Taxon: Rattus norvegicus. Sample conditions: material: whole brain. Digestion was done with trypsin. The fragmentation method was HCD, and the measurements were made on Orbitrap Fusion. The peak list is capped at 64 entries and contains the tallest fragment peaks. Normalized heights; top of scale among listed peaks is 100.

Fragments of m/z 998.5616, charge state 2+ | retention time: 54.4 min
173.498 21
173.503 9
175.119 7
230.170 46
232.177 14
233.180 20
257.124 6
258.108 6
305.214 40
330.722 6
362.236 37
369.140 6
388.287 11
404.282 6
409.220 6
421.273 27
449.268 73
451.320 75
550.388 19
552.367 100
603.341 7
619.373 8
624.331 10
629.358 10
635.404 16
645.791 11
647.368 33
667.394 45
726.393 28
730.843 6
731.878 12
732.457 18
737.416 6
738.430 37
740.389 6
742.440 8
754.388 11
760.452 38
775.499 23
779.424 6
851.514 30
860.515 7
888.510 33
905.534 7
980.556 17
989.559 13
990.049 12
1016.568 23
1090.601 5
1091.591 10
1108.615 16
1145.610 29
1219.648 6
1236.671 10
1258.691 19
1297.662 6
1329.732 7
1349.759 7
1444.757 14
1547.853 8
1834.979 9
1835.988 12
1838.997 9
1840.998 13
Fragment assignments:
451.320  y1
552.367  y2
667.394  y3
738.430  y4
851.514  y5
980.556  y6
1108.615  y7
1236.671  y8
1349.759  y9
1547.853  y11
362.236  b1
449.268  b2
647.368  b4
760.452  b5
888.510  b6
1016.568  b7
1145.610  b8
1258.691  b9
1329.732  b10
1444.757  b11
1090.601  y7-H2O
1091.591  y7-NH3
1219.648  y8-NH3
629.358  b4-H2O
742.440  b5-H2O
421.273  a2
619.373  a4
732.457  a5
860.515  a6
989.559  precursor-H2O^2
990.049  precursor-NH3^2
257.124  internal QQ
258.108  internal QE
305.214  cleaved tag
Possible peptides:
1) (tmtpro)-GSPTLQQELADTK(tmtpro), 0.99
Modifications: a TMTpro tag on the N-terminus and a TMTpro tag on K13 | Calculated monoisotopic mass: 1995.1134 Da | Mass error: -2.4 ppm | Share of listed intensity explained: 69% | Cleavages seen: 11 of 12 | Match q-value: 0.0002 | Protein match: Bridge-like lipid transfer protein family member 3A (Bltp3a, A0A8I5ZTR4) | Protein's organism: Rattus norvegicus